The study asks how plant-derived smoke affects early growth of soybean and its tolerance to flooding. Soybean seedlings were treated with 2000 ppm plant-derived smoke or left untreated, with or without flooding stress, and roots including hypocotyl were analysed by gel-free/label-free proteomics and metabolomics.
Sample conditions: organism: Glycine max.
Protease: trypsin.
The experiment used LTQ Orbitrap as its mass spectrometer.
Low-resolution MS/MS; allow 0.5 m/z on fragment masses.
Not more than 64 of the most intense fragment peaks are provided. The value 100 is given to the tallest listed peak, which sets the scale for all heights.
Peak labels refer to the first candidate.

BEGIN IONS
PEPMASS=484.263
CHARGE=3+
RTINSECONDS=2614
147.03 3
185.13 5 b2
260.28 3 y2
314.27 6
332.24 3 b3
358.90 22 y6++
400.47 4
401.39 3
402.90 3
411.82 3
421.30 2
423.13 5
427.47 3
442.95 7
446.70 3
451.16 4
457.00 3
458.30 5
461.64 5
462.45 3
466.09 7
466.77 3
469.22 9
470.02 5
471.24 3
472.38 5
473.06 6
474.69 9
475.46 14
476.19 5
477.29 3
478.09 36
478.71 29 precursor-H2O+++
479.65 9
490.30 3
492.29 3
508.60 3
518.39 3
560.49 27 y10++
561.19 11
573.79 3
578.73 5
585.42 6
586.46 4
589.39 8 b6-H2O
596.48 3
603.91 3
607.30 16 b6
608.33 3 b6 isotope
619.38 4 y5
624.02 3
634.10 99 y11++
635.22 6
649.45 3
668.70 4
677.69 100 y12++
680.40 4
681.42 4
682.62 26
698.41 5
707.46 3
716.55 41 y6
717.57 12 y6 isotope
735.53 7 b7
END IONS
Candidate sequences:
#1 PSFFGAKPEMVIK | confident, 99%
Chemical formula: C69H107N15O17S | Measured neutral mass: 1449.767 Da | Order not shown by the fragments: F4-A6, E9-V11, I12-K13